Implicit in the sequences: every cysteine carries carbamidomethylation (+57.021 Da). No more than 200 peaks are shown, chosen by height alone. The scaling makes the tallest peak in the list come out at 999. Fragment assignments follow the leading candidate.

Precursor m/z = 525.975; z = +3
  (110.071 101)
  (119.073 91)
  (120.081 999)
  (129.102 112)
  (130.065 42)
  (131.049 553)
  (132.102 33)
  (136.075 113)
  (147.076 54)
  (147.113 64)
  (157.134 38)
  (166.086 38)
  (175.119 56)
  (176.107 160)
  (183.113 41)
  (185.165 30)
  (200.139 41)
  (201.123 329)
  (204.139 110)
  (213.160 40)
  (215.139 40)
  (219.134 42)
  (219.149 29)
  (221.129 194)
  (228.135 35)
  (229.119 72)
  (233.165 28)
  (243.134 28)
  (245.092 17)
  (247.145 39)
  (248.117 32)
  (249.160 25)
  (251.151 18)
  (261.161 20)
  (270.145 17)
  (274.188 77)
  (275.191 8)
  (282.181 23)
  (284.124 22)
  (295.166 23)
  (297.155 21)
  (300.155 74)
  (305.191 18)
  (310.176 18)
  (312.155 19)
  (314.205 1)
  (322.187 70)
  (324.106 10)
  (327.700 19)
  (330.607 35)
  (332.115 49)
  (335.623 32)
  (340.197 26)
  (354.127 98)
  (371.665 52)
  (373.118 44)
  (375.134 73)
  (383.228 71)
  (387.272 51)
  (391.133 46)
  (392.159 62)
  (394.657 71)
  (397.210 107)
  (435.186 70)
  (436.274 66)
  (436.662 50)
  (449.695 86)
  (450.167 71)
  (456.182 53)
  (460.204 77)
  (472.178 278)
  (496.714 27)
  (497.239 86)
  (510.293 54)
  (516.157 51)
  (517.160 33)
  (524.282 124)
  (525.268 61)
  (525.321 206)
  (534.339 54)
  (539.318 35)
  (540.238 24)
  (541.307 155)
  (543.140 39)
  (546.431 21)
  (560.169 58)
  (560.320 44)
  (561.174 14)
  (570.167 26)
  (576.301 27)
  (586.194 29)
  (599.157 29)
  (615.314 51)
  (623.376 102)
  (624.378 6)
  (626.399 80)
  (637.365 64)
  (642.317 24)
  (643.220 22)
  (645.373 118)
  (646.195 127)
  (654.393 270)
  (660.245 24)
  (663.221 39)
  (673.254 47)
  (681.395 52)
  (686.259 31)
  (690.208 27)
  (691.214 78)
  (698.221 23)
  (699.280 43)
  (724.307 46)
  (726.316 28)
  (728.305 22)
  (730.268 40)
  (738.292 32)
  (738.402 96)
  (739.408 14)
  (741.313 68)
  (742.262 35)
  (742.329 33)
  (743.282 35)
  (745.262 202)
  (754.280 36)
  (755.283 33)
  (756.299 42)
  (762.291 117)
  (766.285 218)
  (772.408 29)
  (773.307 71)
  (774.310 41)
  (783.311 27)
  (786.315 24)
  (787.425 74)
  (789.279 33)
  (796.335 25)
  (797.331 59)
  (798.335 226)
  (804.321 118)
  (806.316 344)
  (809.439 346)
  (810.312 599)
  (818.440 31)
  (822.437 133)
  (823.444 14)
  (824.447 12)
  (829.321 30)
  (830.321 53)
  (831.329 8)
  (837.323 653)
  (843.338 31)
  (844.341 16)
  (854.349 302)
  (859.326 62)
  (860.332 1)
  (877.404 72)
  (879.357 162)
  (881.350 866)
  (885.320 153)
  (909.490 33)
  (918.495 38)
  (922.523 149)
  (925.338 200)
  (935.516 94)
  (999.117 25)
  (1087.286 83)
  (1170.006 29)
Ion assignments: 809.439 (y7), 654.393 (b6), 541.307 (b5), 922.523 (y8), 524.282 (b5-NH3), 136.075 (immonium Y), 129.102 (y1-H2O), 397.210 (y3), 623.376 (y5), 738.402 (y6), 626.399 (a6), 147.113 (y1), 637.365 (b6-NH3), 510.293 (y4), 183.113 (b2-NH3), 200.139 (b2), 282.181 (b3-NH3), 327.700 (b6^2), 739.408 (y6+i), 624.378 (y5+i)
Possible identities: {"KAVQNIIADLLYSK": "90%"}
Modified residues: none; Bond coverage: 9 of 13; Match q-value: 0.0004; Order taken from the database: K1-A2, V3-N5, Y12-S13

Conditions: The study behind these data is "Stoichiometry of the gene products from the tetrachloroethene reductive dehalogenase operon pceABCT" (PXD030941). The digesting enzyme was trypsin. The mass spectrometer used for acquisition was Orbitrap Exploris 480.